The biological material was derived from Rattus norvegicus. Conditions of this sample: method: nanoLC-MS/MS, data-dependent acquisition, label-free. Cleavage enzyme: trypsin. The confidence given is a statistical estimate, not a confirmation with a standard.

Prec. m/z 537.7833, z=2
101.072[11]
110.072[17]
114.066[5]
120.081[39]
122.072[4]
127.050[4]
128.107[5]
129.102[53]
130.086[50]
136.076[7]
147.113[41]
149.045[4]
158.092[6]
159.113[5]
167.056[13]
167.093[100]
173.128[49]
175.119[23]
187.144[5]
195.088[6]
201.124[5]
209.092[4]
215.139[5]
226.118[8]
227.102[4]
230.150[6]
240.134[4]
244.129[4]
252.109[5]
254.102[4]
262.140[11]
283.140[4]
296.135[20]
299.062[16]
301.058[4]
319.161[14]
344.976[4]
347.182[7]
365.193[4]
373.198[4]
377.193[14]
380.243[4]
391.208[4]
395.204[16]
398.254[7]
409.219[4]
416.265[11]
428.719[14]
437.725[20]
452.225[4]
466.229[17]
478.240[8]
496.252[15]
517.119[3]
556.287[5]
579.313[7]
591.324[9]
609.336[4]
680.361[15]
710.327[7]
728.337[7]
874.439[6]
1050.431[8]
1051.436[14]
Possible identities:
1. SIH(+57.02)TLFGDK	0.45
2. SLH(+57.02)TLFGDK	0.45
The sequence fits with Ile and with Leu.
Measured neutral mass: 1073.552 Da
Identified fragments for the leading candidate: imm(H) at 110.072 | imm(F) at 120.081 | y(1)-H2O at 129.102 | y(1)-NH3 at 130.086 | y(1) at 147.113 | a(2) at 173.128 | int(TL-CO) at 187.144 | b(2) at 201.124 | int(TL) at 215.139 | y(2)-H2O at 244.129 | y(2) at 262.140 | int(H(+57.02)T) at 296.135 | y(3) at 319.161 | b(3)-H2O at 377.193 | int(IH(+57.02)T-H2O) at 391.208 | b(3) at 395.204 | int(IH(+57.02)T) at 409.219 | y(7)-H2O²⁺ at 428.719 | y(7)²⁺ at 437.725 | y(4) at 466.229 | b(4)-H2O at 478.240 | b(4) at 496.252 | int(H(+57.02)TLF) at 556.287 | y(5) at 579.313 | b(5)-H2O at 591.324 | b(5) at 609.336 | y(6) at 680.361 | y(7) at 874.439